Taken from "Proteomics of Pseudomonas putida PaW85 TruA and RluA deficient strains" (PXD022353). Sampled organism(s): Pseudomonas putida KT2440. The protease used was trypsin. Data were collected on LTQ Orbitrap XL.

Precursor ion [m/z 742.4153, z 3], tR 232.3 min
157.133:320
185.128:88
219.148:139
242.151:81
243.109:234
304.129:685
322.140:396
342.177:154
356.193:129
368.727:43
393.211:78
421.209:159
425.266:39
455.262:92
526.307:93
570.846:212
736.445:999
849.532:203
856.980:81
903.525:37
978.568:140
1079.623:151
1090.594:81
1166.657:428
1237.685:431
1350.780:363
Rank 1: SSFVLNQVLASTELPLTHLR
ID confidence: confident, 99%
Modifications: none
Elemental formula: C100H165N27O30
Explained intensity: 89%
Protein: AsnC family transcriptional regulator (PP_4776, Q88DP7)
Position in protein: 139-158
Precursor neutral mass: 2224.224 Da
Residues the ladder does not order: S1-F3, L5-V8, P15-L16, H18-R20
Fragment ions:
736.445 → y6
304.129 → b3-H2O
1237.685 → y11
1166.657 → y10
322.140 → b3
1350.780 → y12
157.133 → int LA-CO
243.109 → int NQ
849.532 → y7
421.209 → b4
342.177 → int NQV
1079.623 → y9
978.568 → y8
356.193 → int LNQ
526.307 → y4
455.262 → int VLNQ
185.128 → int LA
393.211 → a4
368.727 → y6++
425.266 → y3